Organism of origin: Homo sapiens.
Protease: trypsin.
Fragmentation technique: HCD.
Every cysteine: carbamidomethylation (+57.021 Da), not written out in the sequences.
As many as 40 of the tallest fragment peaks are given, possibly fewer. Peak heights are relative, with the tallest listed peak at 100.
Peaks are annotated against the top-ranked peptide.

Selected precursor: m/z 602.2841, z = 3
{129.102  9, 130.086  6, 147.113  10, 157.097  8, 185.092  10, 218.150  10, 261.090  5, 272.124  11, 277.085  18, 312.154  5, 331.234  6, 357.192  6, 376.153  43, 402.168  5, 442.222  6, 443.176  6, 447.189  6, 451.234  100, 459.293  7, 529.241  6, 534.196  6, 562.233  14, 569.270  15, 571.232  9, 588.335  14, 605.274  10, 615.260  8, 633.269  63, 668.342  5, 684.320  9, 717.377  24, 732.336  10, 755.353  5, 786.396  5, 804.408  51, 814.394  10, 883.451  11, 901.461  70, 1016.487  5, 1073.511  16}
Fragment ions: y_1 +K at 147.113, y_2 +A at 218.150, y_3 +L at 331.234, y_4 +Q at 459.293, y_5 +E at 588.335, y_6 +E at 717.377, y_7 +S at 804.408, y_8 +P at 901.461, y_8^2+ at 451.234, y_9 +D at 1016.487, y_10 +G at 1073.511, b_2 +M[Oxidation]E at 277.085, b_3 +V at 376.153, b_4 +W at 562.233, b_5 +A at 633.269, b_6 +V at 732.336, y_1-H2O at 129.102, y_1-NH3 at 130.086, y_7-H2O at 786.396, y_8-H2O at 883.451, b_3-CH4SO at 312.154, b_5-CH4SO at 569.270, b_5-H2O at 615.260, b_6-CH4SO at 668.342, a_5 at 605.274, VG internal at 157.097, PS internal at 185.092, VGD internal at 272.124, VWA internal at 357.192, PSEE internal at 443.176, PSEEQ internal at 571.232, PSEEQL internal at 684.320
Sequence: M[Oxidation]EVWAVGDPSEEQLAK (very high)
Mods: oxidation on M1
Molecular formula: C78H121N19O28S
Calculated monoisotopic mass: 1803.8349 Da
Precursor error: -2.5 ppm
Explained intensity: 92%
Protein: MTOR-associated protein MEAK7 (MEAK7, Q6P9B6)
Protein positions: 406-421